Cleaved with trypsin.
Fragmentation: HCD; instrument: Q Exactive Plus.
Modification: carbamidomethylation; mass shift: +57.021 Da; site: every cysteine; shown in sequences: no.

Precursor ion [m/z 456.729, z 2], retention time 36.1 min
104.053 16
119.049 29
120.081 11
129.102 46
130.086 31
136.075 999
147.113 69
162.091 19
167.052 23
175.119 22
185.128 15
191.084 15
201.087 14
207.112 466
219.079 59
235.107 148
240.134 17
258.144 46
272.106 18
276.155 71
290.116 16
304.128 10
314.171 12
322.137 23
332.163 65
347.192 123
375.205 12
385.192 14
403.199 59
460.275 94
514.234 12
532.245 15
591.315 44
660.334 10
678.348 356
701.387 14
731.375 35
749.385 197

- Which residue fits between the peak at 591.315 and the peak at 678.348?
  Here the gap is 87.033, a match for serine (S) with its residue mass of 87.032.

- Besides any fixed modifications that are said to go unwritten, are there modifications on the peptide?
  Negative.

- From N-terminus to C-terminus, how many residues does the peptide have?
  Residues: 8.

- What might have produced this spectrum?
  YASMLAEK
Reliability: confident

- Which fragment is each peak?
  Y immonium	136.08
a2+	207.11
y6+	678.35
y7+	749.39
b2+	235.11
y3+	347.19
y4+	460.28
y2+	276.16
y1+	147.11
int. SML	332.16
int. SM	219.08
int. ASML	403.20
y1-H2O+	129.10
y2-H2O+	258.14
y5+	591.32
y7-H2O+	731.38
y1-NH3+	130.09
b3+	322.14
int. ASM-H2O	272.11
int. ASM	290.12
M immonium	104.05
int. LA	185.13
int. SM-CO	191.08
int. AE	201.09
int. LAE	314.17
y6-H2O+	660.33
b3-H2O+	304.13

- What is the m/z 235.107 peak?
  m/z 235.107 is b2+: the first 2 residues (YA), charge 1+.

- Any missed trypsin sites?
  None present.

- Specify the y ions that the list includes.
  y1, y2, y3, y4, y5, y6 and y7.